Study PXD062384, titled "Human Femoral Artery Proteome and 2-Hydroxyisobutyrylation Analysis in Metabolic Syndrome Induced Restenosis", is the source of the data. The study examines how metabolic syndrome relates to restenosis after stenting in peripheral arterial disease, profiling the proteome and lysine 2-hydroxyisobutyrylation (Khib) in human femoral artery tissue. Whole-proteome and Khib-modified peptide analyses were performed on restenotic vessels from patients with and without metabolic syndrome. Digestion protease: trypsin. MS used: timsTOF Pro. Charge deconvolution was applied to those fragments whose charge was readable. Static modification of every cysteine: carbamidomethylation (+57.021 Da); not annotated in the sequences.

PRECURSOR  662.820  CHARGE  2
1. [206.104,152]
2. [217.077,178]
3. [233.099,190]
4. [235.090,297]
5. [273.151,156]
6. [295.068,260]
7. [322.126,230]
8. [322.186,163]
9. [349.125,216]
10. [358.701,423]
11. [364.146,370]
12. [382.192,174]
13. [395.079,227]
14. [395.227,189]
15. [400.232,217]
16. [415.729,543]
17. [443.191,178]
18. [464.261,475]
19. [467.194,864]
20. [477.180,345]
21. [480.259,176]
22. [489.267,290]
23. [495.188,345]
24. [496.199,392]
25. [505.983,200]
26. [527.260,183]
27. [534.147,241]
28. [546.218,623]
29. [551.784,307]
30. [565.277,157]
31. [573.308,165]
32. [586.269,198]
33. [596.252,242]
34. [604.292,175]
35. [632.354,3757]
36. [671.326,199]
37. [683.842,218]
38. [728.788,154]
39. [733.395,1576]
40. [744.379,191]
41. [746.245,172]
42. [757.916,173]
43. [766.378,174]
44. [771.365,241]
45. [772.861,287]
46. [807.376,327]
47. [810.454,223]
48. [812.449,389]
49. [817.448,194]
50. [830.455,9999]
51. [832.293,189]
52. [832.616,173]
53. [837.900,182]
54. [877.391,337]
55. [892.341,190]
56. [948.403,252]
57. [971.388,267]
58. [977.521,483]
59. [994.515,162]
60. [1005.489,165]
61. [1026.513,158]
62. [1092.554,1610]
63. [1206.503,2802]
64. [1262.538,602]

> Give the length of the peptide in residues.
12 residues in total.

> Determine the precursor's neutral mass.
The value is 1323.625 Da, the product of (m/z − 1.00728) and 2.

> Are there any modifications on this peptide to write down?
Modifications to report: none.

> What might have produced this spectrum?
{"TMDFPTPAAAFR": "very high"}

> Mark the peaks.
ion	m/z
y(8)+	830.455
y(6)+	632.354
y(10)+	1092.554
y(7)+	733.395
a(4)+	467.194
y(8)++	415.729
y(9)+	977.521
y(4)+	464.261
y(8)-H2O+	812.449
b(4)-H2O+	477.180
b(4)+	495.188
y(9)++	489.267
b(2)+	233.099
y(9)-H2O++	480.259
y(2)+	322.186

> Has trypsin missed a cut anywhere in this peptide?
No site was missed.

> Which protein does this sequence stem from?
NFU1 iron-sulfur cluster scaffold homolog, mitochondrial (NFU1, Q9UMS0), residues 85 to 96.